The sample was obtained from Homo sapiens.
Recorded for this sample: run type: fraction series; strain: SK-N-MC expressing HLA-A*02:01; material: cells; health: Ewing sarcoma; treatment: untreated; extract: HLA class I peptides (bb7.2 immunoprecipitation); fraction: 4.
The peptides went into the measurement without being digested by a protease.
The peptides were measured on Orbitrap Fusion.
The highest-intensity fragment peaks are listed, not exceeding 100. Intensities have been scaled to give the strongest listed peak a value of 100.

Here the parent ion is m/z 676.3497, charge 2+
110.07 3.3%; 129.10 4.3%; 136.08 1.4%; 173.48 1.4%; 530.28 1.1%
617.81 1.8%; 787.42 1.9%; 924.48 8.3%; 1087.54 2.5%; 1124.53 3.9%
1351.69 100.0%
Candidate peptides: {"KVTSEELHYFV": "confident"}
PTMs: none
Formula: C63H94N14O19
Mass error: +2.1 ppm
Intensity explained: 95%
Backbone bonds with an ion: 5 of 10
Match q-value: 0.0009
Protein: Cytochrome b-c1 complex subunit 2, mitochondrial (UQCRC2, P22695)
Taxon: Homo sapiens
Peak labels:
y9: 1124.53
b7: 787.42
b8 +H: 924.48
b9 +Y: 1087.54
b10^2 +F: 617.81
p: 1351.69
imm. H: 110.07
imm. Y: 136.08